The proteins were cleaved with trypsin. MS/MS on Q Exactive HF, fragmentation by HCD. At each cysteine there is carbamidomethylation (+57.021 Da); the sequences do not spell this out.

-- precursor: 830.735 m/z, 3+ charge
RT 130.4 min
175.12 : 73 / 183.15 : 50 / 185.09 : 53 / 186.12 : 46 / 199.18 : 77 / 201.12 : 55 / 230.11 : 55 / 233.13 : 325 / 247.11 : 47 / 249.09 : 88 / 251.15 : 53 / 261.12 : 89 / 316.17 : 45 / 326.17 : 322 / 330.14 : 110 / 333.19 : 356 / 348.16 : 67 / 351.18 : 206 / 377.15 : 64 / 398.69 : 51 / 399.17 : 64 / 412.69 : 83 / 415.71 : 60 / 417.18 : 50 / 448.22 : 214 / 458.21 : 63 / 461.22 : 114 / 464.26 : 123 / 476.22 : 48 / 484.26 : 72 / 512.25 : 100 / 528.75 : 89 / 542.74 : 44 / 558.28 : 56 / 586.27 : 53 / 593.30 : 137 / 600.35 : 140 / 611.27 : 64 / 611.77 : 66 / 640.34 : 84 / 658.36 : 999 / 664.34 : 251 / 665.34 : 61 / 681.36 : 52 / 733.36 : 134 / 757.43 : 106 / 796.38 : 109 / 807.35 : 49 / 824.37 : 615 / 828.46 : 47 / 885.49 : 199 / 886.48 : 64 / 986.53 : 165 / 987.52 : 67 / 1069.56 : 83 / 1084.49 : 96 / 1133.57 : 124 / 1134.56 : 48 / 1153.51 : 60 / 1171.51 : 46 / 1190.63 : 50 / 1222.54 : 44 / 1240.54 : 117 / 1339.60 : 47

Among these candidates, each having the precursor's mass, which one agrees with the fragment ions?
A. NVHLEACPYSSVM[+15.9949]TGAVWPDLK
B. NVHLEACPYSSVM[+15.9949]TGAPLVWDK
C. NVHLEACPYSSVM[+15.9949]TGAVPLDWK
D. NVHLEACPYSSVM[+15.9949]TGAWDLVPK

Answer: C, NVHLEACPYSSVM[+15.9949]TGAVPLDWK.

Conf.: secure
Fragment assignments:
ion	m/z
y5	658.36
b7	824.37
y2	333.19
int. PY-28	233.13
int. PLD	326.17
b6	664.34
y3	448.22
b3	351.18
y8	885.49
y9	986.53
b5	593.30
y10	1133.57
b4	464.26
b11-18	1240.54
b8^2+	461.22
int. PYS-18	330.14
a7	796.38
y6	757.43
int. PLDW	512.25
b9	1084.49
int. PY	261.12
int. M[+15.9949]T	249.09
y5-18	640.34
b7^2+	412.69
int. PYS	348.16
int. M[+15.9949]TGA	377.15
b10-18	1153.51
y10-18^2+	558.28
int. TGA	230.11
b10^2+	586.27
int. HL	251.15
b7-17	807.35
int. VM[+15.9949]	247.11
y7	828.46
b12-18	1339.60
a2	186.12
b10	1171.51
y2-17	316.17
b9^2+	542.74